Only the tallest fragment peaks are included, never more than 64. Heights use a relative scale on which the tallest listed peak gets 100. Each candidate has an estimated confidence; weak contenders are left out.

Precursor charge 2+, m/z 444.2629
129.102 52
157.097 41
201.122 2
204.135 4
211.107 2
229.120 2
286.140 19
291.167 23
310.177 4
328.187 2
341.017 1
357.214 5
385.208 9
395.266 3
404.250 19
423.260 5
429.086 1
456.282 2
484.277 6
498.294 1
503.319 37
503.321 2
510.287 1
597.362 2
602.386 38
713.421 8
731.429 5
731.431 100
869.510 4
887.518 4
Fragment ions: a2 129.102, b2 157.097, int(IS) 201.122, y2 204.135, int(VE-H2O) 211.107, int(VE) 229.120, b3 286.140, y3 291.167, int(VEV-H2O) 310.177, int(VEV) 328.187, y7-H2O^2+ 357.214, b4 385.208, y4 404.250, a5 456.282, b5 484.277, y5 503.319, b6 597.362, y6 602.386, y7-H2O 713.421, y7 731.429, precursor 887.518
Assignment: GVEVVISGK
Estimated confidence: 0.99
Alternative assignments: none in contention
Modifications: none
Formula: C39H70N10O13
Error: -1.3 ppm
Explained intensity: 71%
Cleavages seen: 6 of 8
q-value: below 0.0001
Observed mass: 886.511 Da
Residues whose order the peaks leave open: G1-V2, G8-K9

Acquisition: Conditions of this sample: organism: Schwanniomyces etchellsii; strain: CECT 11406; material: yeast cells. Proteolytic enzyme: trypsin. Spectrometer: TripleTOF 6600+.